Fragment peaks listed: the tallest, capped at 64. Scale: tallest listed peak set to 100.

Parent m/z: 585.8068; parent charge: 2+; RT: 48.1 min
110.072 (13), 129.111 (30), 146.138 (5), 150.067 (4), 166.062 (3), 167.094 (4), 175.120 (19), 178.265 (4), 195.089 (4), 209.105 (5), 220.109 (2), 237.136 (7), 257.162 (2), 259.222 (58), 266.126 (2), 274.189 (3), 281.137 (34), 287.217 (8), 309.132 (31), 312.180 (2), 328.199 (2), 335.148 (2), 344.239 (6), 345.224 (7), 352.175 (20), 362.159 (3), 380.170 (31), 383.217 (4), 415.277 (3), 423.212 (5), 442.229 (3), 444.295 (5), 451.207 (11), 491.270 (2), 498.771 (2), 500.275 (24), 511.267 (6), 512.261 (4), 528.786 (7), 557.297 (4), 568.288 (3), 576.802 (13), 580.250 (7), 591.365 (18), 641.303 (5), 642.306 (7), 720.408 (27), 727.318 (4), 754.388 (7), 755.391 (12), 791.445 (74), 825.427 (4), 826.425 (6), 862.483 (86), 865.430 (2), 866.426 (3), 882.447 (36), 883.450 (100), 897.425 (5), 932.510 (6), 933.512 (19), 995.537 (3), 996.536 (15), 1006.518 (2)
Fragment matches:
m/z 175.120: y1
m/z 274.189: y2
m/z 345.224: y3
m/z 444.295: y4
m/z 591.365: y5
m/z 720.408: y6
m/z 791.445: y7
m/z 862.483: y8
m/z 500.275: y9++
m/z 528.786: y10++
m/z 557.297: y11++
m/z 309.132: b4
m/z 380.170: b5
m/z 451.207: b6
m/z 580.250: b7
m/z 727.318: b8
m/z 897.425: b10
m/z 257.162: y2-NH3
m/z 328.199: y3-NH3
m/z 491.270: y9-H2O++
m/z 362.159: b5-H2O
m/z 281.137: a4
m/z 352.175: a5
m/z 423.212: a6
m/z 576.802: parent-H2O++
m/z 167.094: int(GH-CO)
m/z 195.089: int(GH)
m/z 209.105: int(HA)
m/z 266.126: int(GHA)
m/z 110.072: Imm-H
Interpretation: GGGHAAEFVAVR [confident]
Modifications: none | Chemical formula: C51H79N17O15 | Precursor mass error: +4.2 ppm | Matched intensity: 55% | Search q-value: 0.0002 | From protein: NH(3)-dependent NAD(+) synthetase (nadE-1, A0AAN1BE72) | Residues: 72-83 | Taxon: Rhizobium etli | Observed mass: 1169.599 Da | Order not fixed by the main ion series: none

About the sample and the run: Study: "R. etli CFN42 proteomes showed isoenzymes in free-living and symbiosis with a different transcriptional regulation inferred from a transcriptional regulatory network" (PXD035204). Sample species: Rhizobium etli CFN 42. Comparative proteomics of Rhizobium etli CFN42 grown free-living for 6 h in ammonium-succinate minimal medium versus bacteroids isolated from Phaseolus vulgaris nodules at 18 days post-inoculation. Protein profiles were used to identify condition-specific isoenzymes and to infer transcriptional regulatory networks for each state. Conditions of this sample: strain: CFN42; material: bacteroids from root nodules; setting: symbiosis with Phaseolus vulgaris; time: 18 days post-inoculation. The enzyme used for digestion was trypsin. MS instrument: LTQ | fragmentation: HCD.